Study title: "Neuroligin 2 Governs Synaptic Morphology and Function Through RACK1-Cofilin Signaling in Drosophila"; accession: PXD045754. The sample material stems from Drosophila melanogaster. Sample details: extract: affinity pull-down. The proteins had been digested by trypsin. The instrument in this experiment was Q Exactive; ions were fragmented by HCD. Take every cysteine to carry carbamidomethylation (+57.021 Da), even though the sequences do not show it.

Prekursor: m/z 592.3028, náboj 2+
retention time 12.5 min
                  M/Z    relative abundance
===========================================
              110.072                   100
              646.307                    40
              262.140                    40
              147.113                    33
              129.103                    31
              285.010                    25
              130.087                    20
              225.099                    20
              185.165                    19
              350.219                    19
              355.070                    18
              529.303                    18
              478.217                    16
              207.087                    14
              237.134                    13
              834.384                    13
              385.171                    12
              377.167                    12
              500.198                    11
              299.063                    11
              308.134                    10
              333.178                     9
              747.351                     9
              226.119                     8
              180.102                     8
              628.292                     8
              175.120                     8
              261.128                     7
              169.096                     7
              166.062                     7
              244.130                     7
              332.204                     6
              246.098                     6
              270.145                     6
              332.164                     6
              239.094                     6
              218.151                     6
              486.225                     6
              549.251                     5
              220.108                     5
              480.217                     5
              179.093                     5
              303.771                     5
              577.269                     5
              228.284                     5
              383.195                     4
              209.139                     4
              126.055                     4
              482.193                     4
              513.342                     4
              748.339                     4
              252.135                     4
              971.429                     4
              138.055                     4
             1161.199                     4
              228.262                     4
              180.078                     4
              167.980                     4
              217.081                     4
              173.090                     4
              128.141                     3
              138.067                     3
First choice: IVHSTPATDDK
Assignment confidence: 99%
Modified residues: none; Formula: C50H82N14O19; Theoretical neutral mass: 1182.5881 Da; Mass error: +2.5 ppm; Explained intensity: 66%; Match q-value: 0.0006; Source protein: Transcription factor BTF3 (bic, Q9U9Q7); Neutral mass: 1182.591 Da; Residues whose order the peaks leave open: I1-V2
Labelled peaks: immonium H at 110.072; y1-H2O at 129.103; y1-NH3 at 130.087; y1 at 147.113; PA internal at 169.096; AT internal at 173.090; a2 at 185.165; HS-H2O internal at 207.087; VH-CO internal at 209.139; TD internal at 217.081; HS internal at 225.099; VH internal at 237.134; y2-H2O at 244.130; TPA-H2O internal at 252.135; y2 at 262.140; TPA internal at 270.145; b3 at 350.219; y3 at 377.167; PATD internal at 385.171; y4 at 478.217; y9 2+ at 486.225; PATDD internal at 500.198; y5 at 549.251; y6-H2O at 628.292; y6 at 646.307; y7 at 747.351; y8 at 834.384